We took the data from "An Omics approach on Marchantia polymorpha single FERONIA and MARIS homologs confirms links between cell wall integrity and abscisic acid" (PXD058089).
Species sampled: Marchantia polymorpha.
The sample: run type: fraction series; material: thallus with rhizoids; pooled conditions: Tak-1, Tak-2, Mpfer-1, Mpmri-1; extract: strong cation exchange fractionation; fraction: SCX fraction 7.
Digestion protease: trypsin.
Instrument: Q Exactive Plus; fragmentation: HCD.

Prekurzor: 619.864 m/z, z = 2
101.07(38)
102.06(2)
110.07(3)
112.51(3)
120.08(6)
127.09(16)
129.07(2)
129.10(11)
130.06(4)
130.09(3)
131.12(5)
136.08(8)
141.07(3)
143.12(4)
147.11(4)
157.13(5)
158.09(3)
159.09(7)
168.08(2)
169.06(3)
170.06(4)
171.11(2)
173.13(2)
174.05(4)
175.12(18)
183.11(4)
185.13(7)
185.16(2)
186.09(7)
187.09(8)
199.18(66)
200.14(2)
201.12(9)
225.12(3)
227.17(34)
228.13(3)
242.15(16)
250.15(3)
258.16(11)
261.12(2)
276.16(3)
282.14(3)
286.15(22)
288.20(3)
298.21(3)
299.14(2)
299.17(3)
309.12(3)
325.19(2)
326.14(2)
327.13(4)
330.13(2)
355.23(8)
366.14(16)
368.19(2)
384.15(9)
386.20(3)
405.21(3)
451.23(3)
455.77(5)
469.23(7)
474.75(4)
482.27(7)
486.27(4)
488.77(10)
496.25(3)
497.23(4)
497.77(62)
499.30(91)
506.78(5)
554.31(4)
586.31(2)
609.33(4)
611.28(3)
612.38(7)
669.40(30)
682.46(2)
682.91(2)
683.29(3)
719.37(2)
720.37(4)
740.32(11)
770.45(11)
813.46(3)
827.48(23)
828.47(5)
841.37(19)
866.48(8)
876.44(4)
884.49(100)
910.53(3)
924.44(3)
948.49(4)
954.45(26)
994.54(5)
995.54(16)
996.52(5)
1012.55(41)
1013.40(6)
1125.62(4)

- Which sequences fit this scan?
  ILQGGTGIPNIR
Probability: 0.99

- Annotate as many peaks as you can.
  Q immonium 101.07, GI-CO internal 143.12, y1-NH3 158.09, GI internal 171.11, y1 175.12, QG internal 186.09, a2 199.18, NI-CO internal 200.14, b2 227.17, NI internal 228.13, LQ internal 242.15, y2 288.20, LQG internal 299.17, IPN internal 325.19, b3 355.23, y4-NH3 482.27, y10-H2O++ 497.77, y4 499.30, y10++ 506.78, y11-H2O++ 554.31, b7-H2O 609.33, y5 612.38, y6 669.40, y7 770.45, y8 827.48, y9-H2O 866.48, y9 884.49, y10-H2O 994.54, y10 1012.55

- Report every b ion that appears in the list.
  b2 and b3.